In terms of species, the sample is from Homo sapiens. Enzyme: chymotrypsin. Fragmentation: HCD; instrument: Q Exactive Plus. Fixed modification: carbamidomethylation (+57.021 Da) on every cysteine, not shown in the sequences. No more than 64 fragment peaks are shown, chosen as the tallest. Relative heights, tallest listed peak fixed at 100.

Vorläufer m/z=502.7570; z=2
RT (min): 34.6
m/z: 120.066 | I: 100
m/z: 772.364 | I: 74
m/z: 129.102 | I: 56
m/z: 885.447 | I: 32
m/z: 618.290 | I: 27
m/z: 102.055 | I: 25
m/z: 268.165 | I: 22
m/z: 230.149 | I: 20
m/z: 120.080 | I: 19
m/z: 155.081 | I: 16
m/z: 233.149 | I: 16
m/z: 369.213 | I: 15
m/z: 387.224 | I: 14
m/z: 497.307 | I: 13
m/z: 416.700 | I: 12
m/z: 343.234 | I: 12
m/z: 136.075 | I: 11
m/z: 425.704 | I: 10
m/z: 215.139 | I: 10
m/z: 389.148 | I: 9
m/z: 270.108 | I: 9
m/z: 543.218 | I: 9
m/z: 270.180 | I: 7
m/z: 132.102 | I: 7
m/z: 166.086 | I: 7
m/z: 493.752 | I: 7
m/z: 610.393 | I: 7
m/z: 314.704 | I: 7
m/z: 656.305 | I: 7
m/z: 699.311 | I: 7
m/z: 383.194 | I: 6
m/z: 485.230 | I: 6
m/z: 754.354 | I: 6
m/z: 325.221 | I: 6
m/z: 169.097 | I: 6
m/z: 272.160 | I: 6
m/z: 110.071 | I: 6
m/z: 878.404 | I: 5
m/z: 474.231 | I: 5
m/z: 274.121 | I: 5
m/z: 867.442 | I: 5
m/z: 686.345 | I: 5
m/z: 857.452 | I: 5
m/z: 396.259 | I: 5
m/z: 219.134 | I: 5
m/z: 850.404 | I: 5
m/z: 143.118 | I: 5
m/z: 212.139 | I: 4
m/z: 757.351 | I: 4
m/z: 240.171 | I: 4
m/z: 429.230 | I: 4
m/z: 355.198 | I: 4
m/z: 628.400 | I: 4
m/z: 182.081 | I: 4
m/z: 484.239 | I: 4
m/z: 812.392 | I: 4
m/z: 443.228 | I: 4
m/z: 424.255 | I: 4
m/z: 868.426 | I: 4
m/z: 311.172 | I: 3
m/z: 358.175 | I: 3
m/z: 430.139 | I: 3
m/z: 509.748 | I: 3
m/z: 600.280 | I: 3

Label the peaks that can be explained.
102.055 -> y1-H2O, 120.066 -> y1, 155.081 -> internal-PG, 212.139 -> b2-H2O, 215.139 -> y2-H2O, 230.149 -> b2, 233.149 -> y2, 268.165 -> internal-PGL, 270.108 -> internal-DPG, 272.160 -> y3-H2O, 274.121 -> internal-IC, 325.221 -> b3-H2O, 343.234 -> b3, 358.175 -> b6++, 369.213 -> y4-H2O, 383.194 -> internal-DPGL, 387.224 -> y4, 389.148 -> internal-ICD, 430.139 -> internal-CDPG, 443.228 -> b8++, 484.239 -> y5-H2O, 493.752 -> p-H2O++, 600.280 -> b5-H2O, 618.290 -> b5, 754.354 -> b7-H2O, 757.351 -> y7-H2O, 772.364 -> b7, 857.452 -> a8, 867.442 -> b8-H2O, 868.426 -> b8-NH3, 885.447 -> b8

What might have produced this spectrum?
TKICDPGLT
Reliability: 99%